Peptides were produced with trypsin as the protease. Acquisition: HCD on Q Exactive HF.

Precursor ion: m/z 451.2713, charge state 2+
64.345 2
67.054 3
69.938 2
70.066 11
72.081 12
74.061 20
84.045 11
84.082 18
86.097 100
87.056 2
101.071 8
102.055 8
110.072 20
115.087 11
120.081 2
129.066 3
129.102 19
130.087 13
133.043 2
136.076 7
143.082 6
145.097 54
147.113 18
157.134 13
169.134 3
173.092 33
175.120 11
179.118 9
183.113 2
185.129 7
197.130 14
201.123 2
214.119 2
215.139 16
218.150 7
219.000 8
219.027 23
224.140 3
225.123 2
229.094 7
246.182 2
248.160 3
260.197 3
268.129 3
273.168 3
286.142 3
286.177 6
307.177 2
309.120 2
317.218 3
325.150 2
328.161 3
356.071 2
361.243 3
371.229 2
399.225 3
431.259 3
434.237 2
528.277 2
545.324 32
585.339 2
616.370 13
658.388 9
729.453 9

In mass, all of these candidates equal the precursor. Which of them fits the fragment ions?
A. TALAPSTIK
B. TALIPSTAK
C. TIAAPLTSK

A
Matched b and y ions by option: 9 for A, 6 for B and 6 for C.

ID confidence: 0.99
Fragment ions:
70.07,P immonium
74.06,a1
84.08,K-NH3 immonium
86.10,L/I immonium
129.10,y1-H2O
130.09,y1-NH3
145.10,a2
147.11,y1
157.13,int(AL-CO)
173.09,b2
185.13,int(AL)
197.13,int(TI-H2O)
215.14,int(TI)
260.20,y2
268.13,int(PST-H2O)
273.17,y5++
286.14,int(PST)
286.18,b3
361.24,y3
399.23,int(PSTI)
545.32,y5
616.37,y6
729.45,y7